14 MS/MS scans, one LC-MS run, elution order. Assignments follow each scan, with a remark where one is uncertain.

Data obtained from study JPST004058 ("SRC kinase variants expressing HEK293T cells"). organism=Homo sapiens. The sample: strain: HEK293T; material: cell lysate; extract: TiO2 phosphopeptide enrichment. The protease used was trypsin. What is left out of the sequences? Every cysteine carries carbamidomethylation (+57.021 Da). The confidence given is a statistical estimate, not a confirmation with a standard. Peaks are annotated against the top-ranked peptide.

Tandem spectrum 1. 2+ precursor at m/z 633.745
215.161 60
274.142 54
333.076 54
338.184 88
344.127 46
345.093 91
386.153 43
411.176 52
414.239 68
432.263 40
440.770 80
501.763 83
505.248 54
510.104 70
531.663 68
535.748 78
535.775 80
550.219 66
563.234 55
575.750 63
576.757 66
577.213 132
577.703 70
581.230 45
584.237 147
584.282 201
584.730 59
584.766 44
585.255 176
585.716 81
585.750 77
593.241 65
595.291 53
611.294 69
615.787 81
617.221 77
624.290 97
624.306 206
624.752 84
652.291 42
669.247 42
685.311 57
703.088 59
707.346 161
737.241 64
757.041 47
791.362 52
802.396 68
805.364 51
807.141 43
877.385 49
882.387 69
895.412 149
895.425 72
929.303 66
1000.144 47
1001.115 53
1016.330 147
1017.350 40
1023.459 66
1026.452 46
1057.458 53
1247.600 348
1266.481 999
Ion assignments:
b3 338.184
y4-H3PO4 414.239
y9 2+ 577.213
y5-H3PO4 581.230
p-H3PO4 2+ 584.766
y7 929.303
y8 1016.330
p 1266.481
Putative IDs:
1) LHSYSS(+79.97)PST(+79.97)K (30%)
2) LHSYSS(+79.97)PS(+79.97)TK (30%)
3) LHSY(+79.97)SS(+79.97)PSTK (5%)
The fragments leave the site open.

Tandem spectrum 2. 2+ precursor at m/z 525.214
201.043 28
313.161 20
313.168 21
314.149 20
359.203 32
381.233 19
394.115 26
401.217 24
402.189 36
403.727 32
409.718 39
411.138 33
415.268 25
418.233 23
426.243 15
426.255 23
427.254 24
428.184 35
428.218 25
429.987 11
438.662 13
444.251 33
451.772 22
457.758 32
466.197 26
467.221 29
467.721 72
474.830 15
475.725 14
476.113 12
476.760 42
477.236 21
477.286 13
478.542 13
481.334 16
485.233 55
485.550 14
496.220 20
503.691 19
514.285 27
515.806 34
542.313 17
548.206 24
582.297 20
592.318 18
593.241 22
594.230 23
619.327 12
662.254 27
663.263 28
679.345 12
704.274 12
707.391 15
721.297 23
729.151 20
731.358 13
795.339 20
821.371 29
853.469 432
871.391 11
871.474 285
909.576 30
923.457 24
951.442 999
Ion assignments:
b3-H3PO4 313.161
y3 359.203
b3-NH3 394.115
b3 411.138
b4-H3PO4 426.243
y4-H3PO4 428.218
b5-H3PO4 593.241
Putative IDs:
1) S(+79.97)RSLS(+79.97)SPR (55%)
2) SRS(+79.97)LS(+79.97)SPR (20%)
3) S(+79.97)RSLSS(+79.97)PR (5%)
The fragments leave the site open.

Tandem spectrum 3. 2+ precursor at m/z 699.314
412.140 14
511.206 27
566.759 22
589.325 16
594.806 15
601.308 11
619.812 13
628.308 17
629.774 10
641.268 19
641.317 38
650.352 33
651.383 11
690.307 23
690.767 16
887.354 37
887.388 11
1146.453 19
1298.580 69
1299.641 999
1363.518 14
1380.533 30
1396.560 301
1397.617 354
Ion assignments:
y5 589.325
y12 2+ 594.806
p-H2O 2+ 690.307
p 1397.617
Putative IDs:
1) (+42.01)-S(+79.97)TGPTAATGSNRR (40%)
2) (+42.01)-STGPTAAT(+79.97)GSNRR (10%)
3) (+42.01)-STGPTAATGS(+79.97)NRR (5%)
The fragments leave the site open.

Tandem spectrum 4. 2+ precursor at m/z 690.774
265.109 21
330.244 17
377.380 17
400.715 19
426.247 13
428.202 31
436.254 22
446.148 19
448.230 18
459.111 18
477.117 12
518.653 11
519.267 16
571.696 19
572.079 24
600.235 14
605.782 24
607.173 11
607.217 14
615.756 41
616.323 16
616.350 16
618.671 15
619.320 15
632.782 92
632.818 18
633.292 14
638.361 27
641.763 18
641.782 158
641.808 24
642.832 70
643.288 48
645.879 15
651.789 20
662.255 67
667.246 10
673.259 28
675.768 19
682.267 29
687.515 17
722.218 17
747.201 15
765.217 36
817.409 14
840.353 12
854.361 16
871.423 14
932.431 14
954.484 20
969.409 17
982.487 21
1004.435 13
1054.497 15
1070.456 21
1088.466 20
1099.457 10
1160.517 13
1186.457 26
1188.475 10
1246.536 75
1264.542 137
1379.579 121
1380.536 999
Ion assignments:
y3 448.230
y4 519.267
y5 616.323
p-H3PO4 2+ 641.782
y11 2+ 662.255
b7-H3PO4 667.246
p-NH3 2+ 682.267
b7-H2O 747.201
b7 765.217
y7 817.409
y8 932.431
y10-H3PO4 1088.466
y10 1186.457
p 1380.536
Putative IDs:
1) GHSS(+79.97)DSNPAICR (70%)
2) GHS(+79.97)SDSNPAICR (25%)
The fragments leave the site open.

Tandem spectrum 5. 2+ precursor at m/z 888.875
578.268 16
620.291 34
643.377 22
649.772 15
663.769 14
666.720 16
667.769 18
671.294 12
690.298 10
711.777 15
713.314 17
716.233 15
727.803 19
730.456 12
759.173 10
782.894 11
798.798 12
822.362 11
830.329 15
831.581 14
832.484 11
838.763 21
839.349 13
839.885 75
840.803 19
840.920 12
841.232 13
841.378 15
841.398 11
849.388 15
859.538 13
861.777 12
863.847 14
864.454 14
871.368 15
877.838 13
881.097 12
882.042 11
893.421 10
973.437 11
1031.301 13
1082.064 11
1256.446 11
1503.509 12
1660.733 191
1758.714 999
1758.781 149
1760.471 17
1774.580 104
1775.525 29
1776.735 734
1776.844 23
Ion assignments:
b5-H3PO4 578.268
y6 643.377
b11-NH3 2+ 666.720
b6-NH3 716.233
p-H3PO4 2+ 839.885
y8 973.437
p 1776.735
Putative IDs:
1) QKS(+79.97)DHGAY(+79.97)SQSPAIK (35%)
2) QKS(+79.97)DHGAYS(+79.97)QSPAIK (15%)
3) QKS(+79.97)DHGAYSQS(+79.97)PAIK (5%)
The fragments leave the site open.

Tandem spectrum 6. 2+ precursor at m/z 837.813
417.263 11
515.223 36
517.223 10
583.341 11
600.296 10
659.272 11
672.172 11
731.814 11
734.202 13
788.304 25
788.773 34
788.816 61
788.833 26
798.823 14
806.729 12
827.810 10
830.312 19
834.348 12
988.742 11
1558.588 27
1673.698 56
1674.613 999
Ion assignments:
b4 515.223
p-H3PO4 2+ 788.816
p 1674.613
Putative IDs:
1) DQRDPMY(+79.97)DRY(+79.97)R (60%)

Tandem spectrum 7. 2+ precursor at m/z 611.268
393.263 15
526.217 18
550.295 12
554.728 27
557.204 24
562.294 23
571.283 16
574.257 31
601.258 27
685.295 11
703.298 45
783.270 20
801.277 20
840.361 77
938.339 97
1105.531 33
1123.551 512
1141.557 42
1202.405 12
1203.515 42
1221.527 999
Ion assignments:
y8 2+ 526.217
b5 550.295
y9 2+ 554.728
y4 557.204
y5-H3PO4 574.257
y6-H3PO4 703.298
y6-H2O 783.270
y6 801.277
y7-H3PO4 840.361
y7 938.339
p 1221.527
Putative IDs:
1) LGIHEDS(+79.97)TNR (70%)
2) LGIHEDST(+79.97)NR (30%)
The fragments leave the site open.

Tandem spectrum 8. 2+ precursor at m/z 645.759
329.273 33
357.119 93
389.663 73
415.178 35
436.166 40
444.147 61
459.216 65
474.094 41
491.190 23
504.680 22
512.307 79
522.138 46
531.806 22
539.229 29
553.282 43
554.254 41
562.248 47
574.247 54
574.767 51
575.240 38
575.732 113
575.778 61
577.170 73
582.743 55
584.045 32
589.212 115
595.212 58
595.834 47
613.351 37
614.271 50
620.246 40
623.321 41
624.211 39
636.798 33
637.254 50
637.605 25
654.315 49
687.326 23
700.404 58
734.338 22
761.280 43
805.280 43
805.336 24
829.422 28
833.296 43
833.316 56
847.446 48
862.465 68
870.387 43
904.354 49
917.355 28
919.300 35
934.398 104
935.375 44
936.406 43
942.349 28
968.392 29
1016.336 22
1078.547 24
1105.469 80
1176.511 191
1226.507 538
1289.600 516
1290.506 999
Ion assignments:
b2 357.119
y6-H2O 2+ 415.178
b3 444.147
y3 459.216
y4 574.247
y8 2+ 589.212
y5 687.326
y7-CH4SO 870.387
y7-NH3 917.355
y7 934.398
p 1290.506
Putative IDs:
1) LY(+79.97)SCLDHM(+15.99)R (90%)
Elemental formula: C50H80N15O19PS2
Explained intensity: 32%
Backbone bonds with an ion: 6 of 8

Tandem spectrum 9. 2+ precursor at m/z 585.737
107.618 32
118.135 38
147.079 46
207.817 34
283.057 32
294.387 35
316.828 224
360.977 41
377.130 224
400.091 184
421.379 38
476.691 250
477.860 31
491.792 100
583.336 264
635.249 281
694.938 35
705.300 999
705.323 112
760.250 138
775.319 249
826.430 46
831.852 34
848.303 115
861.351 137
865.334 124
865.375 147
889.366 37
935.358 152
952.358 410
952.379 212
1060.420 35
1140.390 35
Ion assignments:
y7 2+ 476.691
y5 705.300
y6-NH3 848.303
y6 865.334
y7 952.358
Putative IDs:
1) AFSCSSY(+79.97)IR (90%)
Elemental formula: C47H72N13O18PS
Explained intensity: 39%
Backbone bonds with an ion: 3 of 8

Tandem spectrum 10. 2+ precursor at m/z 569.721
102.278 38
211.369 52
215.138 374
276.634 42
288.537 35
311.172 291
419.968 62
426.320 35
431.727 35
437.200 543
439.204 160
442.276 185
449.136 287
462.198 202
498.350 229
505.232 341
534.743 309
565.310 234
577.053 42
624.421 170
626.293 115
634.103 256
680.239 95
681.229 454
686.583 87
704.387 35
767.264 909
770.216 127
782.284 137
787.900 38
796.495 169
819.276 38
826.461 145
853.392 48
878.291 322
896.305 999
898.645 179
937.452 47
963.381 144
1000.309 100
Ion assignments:
a2 215.138
y3 437.200
y4 680.239
y5 767.264
y6-H2O 878.291
y6 896.305
Putative IDs:
1) ELESY(+79.97)MMR (99%)
Elemental formula: C44H72N11O18PS2
Explained intensity: 40%
Backbone bonds with an ion: 4 of 7

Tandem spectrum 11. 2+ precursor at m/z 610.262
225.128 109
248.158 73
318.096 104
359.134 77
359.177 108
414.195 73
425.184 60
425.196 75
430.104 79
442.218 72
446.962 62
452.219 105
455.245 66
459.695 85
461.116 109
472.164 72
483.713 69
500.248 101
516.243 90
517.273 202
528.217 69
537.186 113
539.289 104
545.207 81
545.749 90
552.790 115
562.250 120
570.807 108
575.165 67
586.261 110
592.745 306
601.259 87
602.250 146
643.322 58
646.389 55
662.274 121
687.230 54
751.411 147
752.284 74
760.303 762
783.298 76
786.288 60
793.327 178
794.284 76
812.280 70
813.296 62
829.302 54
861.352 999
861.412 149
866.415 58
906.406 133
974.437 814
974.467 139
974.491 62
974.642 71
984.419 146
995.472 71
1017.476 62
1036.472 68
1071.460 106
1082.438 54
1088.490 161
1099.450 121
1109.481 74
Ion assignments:
b3 359.177
b4-H2O 442.218
y4-NH3 500.248
y4 517.273
p-H2O 2+ 601.259
y5 760.303
y6 861.352
y7 974.437
y8-NH3 1071.460
y8 1088.490
Putative IDs:
1) MNITY(+79.97)DNLR (99%)
Elemental formula: C48H79N14O19PS
Explained intensity: 40%
Backbone bonds with an ion: 5 of 8

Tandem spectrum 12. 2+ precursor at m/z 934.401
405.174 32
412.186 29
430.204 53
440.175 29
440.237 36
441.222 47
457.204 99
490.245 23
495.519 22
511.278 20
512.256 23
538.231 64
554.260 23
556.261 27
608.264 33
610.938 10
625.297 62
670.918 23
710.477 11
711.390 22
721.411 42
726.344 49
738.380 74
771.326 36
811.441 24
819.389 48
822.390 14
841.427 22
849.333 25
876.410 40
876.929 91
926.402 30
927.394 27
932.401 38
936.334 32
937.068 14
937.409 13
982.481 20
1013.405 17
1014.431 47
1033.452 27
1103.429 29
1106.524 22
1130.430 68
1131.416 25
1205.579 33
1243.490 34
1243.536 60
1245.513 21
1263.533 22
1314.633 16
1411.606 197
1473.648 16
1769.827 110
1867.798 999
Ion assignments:
b5-NH3 440.175
b5 457.204
y4 490.245
b6 554.260
b7-NH3 608.264
b7 625.297
b8 738.380
b9-NH3 822.390
b11-H2O 1103.429
y9 1130.430
y12 1411.606
b14-H2O 1473.648
p 1867.798
Putative IDs:
1) GGIDNPAITS(+79.97)DQELDDK (55%)
2) GGIDNPAIT(+79.97)SDQELDDK (30%)
The fragments leave the site open.

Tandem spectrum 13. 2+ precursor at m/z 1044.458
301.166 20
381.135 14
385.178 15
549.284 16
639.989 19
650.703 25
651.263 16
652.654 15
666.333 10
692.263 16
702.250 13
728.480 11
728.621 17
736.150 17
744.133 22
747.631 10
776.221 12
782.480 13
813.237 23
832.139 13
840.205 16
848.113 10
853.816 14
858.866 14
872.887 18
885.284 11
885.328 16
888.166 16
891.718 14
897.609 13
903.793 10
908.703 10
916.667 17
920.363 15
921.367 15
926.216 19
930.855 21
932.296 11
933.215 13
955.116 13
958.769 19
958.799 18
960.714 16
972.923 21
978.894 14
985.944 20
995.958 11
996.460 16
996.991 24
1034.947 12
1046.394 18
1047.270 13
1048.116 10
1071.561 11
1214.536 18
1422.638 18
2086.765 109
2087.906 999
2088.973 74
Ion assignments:
b3 301.166
y5 549.284
b9-H3PO4 920.363
b9-H3PO4 isotope 921.367
y13 1422.638
p 2087.906
Putative IDs:
1) SGRS(+79.97)PTGNT(+79.97)PPVIDSVSEK (40%)
2) S(+79.97)GRSPTGNT(+79.97)PPVIDSVSEK (10%)
The fragments leave the site open.

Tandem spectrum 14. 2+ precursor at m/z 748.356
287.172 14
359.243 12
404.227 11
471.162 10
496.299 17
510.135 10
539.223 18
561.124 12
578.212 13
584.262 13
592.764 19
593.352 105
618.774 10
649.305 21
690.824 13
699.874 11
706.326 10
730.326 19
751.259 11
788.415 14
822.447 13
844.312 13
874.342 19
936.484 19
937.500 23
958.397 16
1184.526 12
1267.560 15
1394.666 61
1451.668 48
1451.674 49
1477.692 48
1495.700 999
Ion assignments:
y4 578.212
y9-NH3 2+ 584.262
y9 2+ 592.764
y10 2+ 649.305
y6 844.312
y9 1184.526
y11 1394.666
Putative IDs:
1) TPIQVLHEY(+79.97)GMK (90%)
Elemental formula: C64H103N16O21PS
Explained intensity: 9%
Backbone bonds with an ion: 5 of 11